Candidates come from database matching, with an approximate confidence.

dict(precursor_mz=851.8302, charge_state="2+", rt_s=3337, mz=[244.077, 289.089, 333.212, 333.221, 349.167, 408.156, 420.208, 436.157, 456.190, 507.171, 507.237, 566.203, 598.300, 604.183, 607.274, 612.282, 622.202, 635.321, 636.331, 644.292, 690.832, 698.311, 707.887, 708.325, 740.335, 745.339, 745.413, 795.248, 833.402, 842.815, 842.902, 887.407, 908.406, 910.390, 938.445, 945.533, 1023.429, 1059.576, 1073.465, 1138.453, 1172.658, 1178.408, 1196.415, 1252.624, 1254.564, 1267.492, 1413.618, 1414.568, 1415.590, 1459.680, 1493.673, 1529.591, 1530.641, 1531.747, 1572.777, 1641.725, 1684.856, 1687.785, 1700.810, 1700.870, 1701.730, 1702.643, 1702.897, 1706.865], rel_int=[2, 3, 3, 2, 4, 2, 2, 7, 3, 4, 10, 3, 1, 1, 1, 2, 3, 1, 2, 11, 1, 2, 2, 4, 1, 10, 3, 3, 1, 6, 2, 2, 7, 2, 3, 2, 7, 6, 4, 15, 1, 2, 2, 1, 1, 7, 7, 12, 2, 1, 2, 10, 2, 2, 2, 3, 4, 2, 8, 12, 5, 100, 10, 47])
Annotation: 349.167 [y2] | 420.208 [y3] | 507.237 [y4] | 644.292 [y5] | 745.339 [y6] | 908.406 [y7] | 1023.429 [y8] | 1138.453 [y9] | 1267.492 [y10] | 1414.568 [y11] | 1529.591 [y12] | 289.089 [b2] | 436.157 [b3] | 795.248 [b6] | 1196.415 [b9] | 1178.408 [b9-H2O] | 408.156 [a3] | 842.815 [prec-H2O++] | 1702.643 [prec] | 507.171 [internal-DFED]
Candidate sequences: {"(ac)-MDFEDDYTHSAC(pam)R": "confident"}
Molecular formula: C70H99N19O27S2
Precursor error: +3.5 ppm
Explained intensity: 57%
Source protein: DBIRD complex subunit ZNF326 (ZNF326, Q5BKZ1)

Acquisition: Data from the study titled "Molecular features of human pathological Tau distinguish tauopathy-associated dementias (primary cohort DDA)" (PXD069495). Organism: Homo sapiens. Sample conditions: material: cerebral cortex; clinical group: chronic traumatic encephalopathy; extract: sarkosyl-insoluble fraction. Digested with trypsin. Acquisition was done on timsTOF Pro.